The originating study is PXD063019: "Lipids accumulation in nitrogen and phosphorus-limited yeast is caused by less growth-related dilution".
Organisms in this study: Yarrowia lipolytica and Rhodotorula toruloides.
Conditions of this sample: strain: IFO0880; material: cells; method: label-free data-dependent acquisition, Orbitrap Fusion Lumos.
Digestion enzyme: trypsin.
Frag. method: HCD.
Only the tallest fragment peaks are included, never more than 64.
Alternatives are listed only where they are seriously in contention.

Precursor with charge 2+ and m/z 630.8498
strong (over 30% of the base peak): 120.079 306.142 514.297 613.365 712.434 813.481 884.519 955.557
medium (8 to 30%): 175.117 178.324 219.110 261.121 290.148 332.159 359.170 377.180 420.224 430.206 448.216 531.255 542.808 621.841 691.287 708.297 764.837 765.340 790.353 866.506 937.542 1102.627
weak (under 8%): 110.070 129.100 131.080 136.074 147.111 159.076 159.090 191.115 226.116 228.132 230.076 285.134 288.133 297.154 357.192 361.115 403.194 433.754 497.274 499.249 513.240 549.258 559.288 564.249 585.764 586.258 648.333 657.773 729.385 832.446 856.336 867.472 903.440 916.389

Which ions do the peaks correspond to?
175.117 y1 +R; 514.297 y4 +PLE; 613.365 y5 +V; 712.434 y6 +V; 813.481 y7 +T; 884.519 y8 +A; 955.557 y9 +A; 1102.627 y10 +F; 159.076 b2 +SA; 306.142 b3 +F; 377.180 b4 +A; 448.216 b5 +A; 549.258 b6 +T; 648.333 b7 +V; 497.274 y4-NH3; 866.506 y8-H2O; 433.754 y8-H2O++; 937.542 y9-H2O; 542.808 y10-H2O++; 288.133 b3-H2O; 359.170 b4-H2O; 430.206 b5-H2O; 531.255 b6-H2O; 729.385 b8-H2O; 131.080 a2; 420.224 a5; 621.841 precursor-H2O++; 219.110 internal AF; 290.148 internal AFA; 120.079 immonium F

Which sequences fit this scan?
SAFAATVVPLER
Confidence in the match: 99%

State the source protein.
Proteophosphoglycan ppg4 (AAT19DRAFT_10915, A0A2S9ZYB9, Rhodotorula toruloides), residues 318 to 329 (shared; other genes: 1).

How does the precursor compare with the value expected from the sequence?
We calculate m/z 630.8510, so the error is -1.9 ppm.